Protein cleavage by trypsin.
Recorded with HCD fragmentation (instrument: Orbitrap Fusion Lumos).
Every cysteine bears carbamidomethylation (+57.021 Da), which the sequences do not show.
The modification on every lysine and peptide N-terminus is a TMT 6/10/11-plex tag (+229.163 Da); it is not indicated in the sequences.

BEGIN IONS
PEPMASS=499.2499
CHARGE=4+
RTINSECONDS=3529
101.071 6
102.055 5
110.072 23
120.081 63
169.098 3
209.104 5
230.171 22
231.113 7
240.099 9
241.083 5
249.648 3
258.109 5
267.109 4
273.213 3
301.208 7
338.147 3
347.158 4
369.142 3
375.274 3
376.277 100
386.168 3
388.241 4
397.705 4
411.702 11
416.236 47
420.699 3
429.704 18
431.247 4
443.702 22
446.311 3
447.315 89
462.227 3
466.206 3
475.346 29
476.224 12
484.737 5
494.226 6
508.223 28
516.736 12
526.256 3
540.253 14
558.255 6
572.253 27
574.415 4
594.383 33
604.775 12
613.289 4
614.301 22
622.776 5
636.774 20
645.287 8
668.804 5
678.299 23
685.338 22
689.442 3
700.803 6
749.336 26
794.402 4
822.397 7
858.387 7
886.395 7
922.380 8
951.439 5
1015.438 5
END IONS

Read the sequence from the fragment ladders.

Taking the precursor at m/z 499.2499 with its charge of 4+, we get a neutral mass of 1992.970 Da.

The y ladder begins at 19.018 (water plus a proton) and is read from the C-terminus:
y1 376.277: +357.259 = K(+229.16)
y2 447.315: +71.038 = A
y3 594.383: +147.068 = F
Delta (MH+ - last y): 1399.59 = residues not identified by this step

b ladder from the N-terminus, baseline proton = 1.007:
b1 301.208: +300.201 = A with the terminal +229.16
b2 416.236: +115.028 = D
b4 678.299: +262.063 = a gap consistent with D + M(+15.99), or M + M
b5 749.336: +71.037 = A
b6 886.395: +137.059 = H
b7 1015.438: +129.043 = E

Joining the ladders at b 1015.438 and y 594.383: 385.16 = residues not identified by this step

What the steps support is AD(262.063 Da)AHE(385.16 Da)FAK; they leave the rest open.

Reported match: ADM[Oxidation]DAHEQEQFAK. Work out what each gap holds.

M[Oxidation]D accounts for the 262.063 gap (calc. 262.062).
QEQ accounts for the 385.16 gap (calc. 385.160).
Peptide mass: 1992.962 Da (calculated).

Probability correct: 99%
Ions assigned: 376.277: y1; 447.315: y2; 594.383: y3; 301.208: b1; 416.236: b2; 678.299: b4; 749.336: b5; 886.395: b6; 443.702: b6²⁺; 1015.438: b7; 508.223: b7²⁺; 572.253: b8²⁺; 636.774: b9²⁺; 700.803: b10²⁺; 614.301: b4-CH4SO; 685.338: b5-CH4SO; 822.397: b6-CH4SO; 951.439: b7-CH4SO; 273.213: a1; 388.241: a2; 209.104: int(AH); 240.099: int(EQ-H2O); 258.109: int(EQ); 267.109: int(HE); 338.147: int(AHE); 386.168: int(QEQ); 466.206: int(AHEQ); 101.071: immonium Q; 102.055: immonium E; 110.072: immonium H; 120.081: immonium F; 230.171: tag ion